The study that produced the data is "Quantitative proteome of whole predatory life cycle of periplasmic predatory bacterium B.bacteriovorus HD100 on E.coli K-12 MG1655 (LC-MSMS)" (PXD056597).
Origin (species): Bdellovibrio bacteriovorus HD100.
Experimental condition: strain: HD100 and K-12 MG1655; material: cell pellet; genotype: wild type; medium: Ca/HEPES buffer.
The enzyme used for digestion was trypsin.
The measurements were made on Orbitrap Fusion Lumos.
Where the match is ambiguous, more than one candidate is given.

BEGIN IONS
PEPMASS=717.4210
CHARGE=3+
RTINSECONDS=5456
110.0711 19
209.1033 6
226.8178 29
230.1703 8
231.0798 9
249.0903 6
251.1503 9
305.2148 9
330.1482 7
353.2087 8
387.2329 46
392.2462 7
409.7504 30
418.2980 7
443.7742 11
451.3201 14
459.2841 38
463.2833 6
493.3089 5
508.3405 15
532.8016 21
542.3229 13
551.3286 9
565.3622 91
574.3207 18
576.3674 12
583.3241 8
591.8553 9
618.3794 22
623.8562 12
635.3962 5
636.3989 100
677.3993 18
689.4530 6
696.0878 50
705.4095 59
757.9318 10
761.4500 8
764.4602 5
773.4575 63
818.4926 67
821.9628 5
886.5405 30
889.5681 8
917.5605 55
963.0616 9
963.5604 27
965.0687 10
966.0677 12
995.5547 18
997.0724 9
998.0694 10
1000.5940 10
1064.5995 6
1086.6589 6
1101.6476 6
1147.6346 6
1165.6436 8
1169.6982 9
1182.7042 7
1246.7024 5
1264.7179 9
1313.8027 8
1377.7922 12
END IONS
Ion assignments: {"451.3201": "y1 +K[+304.2071]", "508.3405": "y2 +G", "565.3622": "y3 +G", "636.3989": "y4 +A", "773.4575": "y5 +H", "387.2329": "y5^2", "886.5405": "y6 +L", "443.7742": "y6^2", "493.3089": "y7^2 +V", "1086.6589": "y8 +T", "392.2462": "b1 +[+304.2071]-S", "463.2833": "b2 +A", "576.3674": "b3 +L", "705.4095": "b4 +E", "818.4926": "b5 +L", "917.5605": "b6 +V", "1064.5995": "b7 +M[+15.9949]", "1165.6436": "b8 +T", "1264.7179": "b9 +V", "1377.7922": "b10 +L", "757.9318": "b11^2 +H", "821.9628": "b13^2 +AG", "1169.6982": "y9-CH4SO", "1000.5940": "b7-CH4SO", "1101.6476": "b8-CH4SO", "1147.6346": "b8-H2O", "1246.7024": "b9-H2O", "1313.8027": "b10-CH4SO", "889.5681": "a6", "696.0878": "p-CH4SO^3", "209.1033": "internal HA", "231.0798": "internal M[+15.9949]T-H2O", "249.0903": "internal M[+15.9949]T", "251.1503": "internal LH", "110.0711": "imm. H", "305.2148": "cleaved tag"}
Best hit: [+304.2071]-SALELVM[+15.9949]TVLHAGGK[+304.2071]
Confidence: low
Close rivals: [+304.2071]-SALEIVM[+15.9949]TVLHAGGK[+304.2071] - low
The I/L forms fit the peaks equally well.
Observed mass: 2149.241 Da